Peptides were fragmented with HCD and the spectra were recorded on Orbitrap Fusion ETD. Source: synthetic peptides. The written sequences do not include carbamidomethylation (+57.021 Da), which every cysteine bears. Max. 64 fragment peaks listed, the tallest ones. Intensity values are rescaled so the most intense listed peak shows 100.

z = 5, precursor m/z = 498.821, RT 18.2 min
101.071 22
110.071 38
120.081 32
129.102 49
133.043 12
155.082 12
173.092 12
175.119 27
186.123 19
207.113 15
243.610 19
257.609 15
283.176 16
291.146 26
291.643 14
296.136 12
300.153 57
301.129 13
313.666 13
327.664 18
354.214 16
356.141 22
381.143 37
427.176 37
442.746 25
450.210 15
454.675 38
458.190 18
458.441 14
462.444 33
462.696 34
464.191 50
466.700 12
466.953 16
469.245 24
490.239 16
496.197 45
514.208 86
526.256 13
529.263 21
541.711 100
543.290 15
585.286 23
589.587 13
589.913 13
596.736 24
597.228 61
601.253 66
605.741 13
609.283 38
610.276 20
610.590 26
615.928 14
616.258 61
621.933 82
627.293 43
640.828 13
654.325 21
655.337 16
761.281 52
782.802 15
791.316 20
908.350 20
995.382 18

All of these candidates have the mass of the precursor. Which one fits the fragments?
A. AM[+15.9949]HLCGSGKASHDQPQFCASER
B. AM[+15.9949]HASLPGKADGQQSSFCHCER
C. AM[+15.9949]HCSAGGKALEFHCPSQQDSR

The answer is B. The b and y ion matches total 3 for A, 19 for B and 3 for C.

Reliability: 99%
Peaks accounted for:
175.119,y1
464.191,y3
601.253,y4
301.129,y4(2+)
761.281,y5
381.143,y5(2+)
908.350,y6
454.675,y6(2+)
995.382,y7
541.711,y8(2+)
605.741,y9(2+)
791.316,y13(2+)
589.587,y15(3+)
621.933,y16(3+)
356.141,b3
427.176,b4
514.208,b5
257.609,b5(2+)
627.293,b6
596.736,y9-18(2+)
597.228,y9-17(2+)
782.802,y13-17(2+)
155.082,b2-64
450.210,b5-64
496.197,b5-18
609.283,b6-18
186.123,internal GK
283.176,internal PGK
296.136,internal HAS
354.214,internal PGKA
469.245,internal PGKAD
526.256,internal PGKADG
101.071,immonium Q
110.071,immonium H
120.081,immonium F
133.043,immonium C(cam)
589.913,y15(3+) iso1
610.276,b6-18 iso1